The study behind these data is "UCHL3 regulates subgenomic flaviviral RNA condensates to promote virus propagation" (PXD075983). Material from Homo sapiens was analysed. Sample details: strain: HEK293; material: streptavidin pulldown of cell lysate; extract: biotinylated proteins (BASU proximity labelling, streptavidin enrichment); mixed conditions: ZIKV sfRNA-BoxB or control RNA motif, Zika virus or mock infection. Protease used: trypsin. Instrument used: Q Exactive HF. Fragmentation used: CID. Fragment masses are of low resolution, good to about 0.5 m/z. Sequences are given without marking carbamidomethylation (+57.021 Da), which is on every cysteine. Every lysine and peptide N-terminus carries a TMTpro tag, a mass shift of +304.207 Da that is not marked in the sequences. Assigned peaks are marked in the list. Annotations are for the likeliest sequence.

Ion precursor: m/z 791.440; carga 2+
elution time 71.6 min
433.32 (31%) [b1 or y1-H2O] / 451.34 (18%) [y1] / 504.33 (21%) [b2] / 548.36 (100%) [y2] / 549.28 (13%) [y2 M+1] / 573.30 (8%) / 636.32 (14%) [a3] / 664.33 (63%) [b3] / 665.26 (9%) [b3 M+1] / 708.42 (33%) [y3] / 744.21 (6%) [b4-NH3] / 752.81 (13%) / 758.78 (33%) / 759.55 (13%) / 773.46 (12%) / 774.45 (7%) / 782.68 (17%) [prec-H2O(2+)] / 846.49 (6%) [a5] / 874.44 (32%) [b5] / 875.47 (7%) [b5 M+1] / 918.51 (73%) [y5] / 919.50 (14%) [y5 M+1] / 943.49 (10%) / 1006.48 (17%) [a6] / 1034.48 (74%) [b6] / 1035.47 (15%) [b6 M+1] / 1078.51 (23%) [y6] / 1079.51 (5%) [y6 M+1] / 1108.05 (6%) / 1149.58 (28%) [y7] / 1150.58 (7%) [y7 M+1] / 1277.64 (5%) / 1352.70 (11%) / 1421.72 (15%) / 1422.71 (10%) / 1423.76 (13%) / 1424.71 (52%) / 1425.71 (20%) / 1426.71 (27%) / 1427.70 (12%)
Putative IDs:
- QACPLCPK | 99%
Modifications: only the fixed ones
Monoisotopic mass: 1580.8664 Da
Intensity explained: 70%
Backbone bonds with an ion: 6 of 7
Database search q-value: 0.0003
Protein: tRNA (guanine(27)-N(2))-dimethyltransferase (TRMT1L, Q7Z2T5)
Location: 119-126
Order not fixed by the main ion series: P4-L5